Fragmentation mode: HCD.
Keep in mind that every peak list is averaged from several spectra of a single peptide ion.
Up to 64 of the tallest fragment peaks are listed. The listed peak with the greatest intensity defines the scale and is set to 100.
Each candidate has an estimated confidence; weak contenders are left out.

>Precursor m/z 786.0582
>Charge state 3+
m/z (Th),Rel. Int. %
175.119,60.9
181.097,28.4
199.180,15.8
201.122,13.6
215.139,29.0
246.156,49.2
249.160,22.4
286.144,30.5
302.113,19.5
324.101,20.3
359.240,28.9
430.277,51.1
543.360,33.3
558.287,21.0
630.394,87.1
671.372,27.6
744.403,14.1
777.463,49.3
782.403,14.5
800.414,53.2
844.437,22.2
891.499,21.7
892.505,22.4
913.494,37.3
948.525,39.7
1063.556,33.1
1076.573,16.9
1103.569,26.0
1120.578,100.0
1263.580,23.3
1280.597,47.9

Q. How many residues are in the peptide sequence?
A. Number of residues: 22.

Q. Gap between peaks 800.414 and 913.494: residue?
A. The residue matching the gap of 113.080 is leucine or isoleucine (L/I), residue mass 113.084.

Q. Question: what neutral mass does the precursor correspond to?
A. Computed: 2355.153 Da. Method: (m/z − 1.00728) × 3.

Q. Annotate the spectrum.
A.
- y1 +R, 175.119
- y2 +A, 246.156
- y3 +L, 359.240
- y4 +A, 430.277
- y5 +L, 543.360
- y6 +S, 630.394
- y7 +F, 777.463
- y8 +N, 891.499
- y9 +G, 948.525
- y10 +N[Deamidated], 1063.556
- y11 +G, 1120.578
- y12 +C[Carbamidomethyl], 1280.597
- b6, 558.287
- b7 +L, 671.372
- b8 +E, 800.414
- b9 +L, 913.494
- b10 +Y, 1076.573
- y12-17, 1263.580
- b8-18, 782.403
- internal SL, 201.122
- internal GDL, 286.144
- internal YC[Carbamidomethyl], 324.101
- y8 isotope, 892.505

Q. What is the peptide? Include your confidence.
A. GSKGDLLELYC[Carbamidomethyl]GN[Deamidated]GNFSLALAR
Confidence in the match: 99%

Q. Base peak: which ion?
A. m/z 1120.578, ion y11, the last 11 residues (GNGNFSLALAR), charge 1+.

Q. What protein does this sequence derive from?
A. tRNA/tmRNA (uracil-C(5))-methyltransferase (trmA, P23003), residues 209 to 230.

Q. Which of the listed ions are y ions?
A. y1, y2, y3, y4, y5, y6, y7, y8, y9, y10, y11 and y12.

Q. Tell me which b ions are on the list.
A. b6, b7, b8, b9 and b10.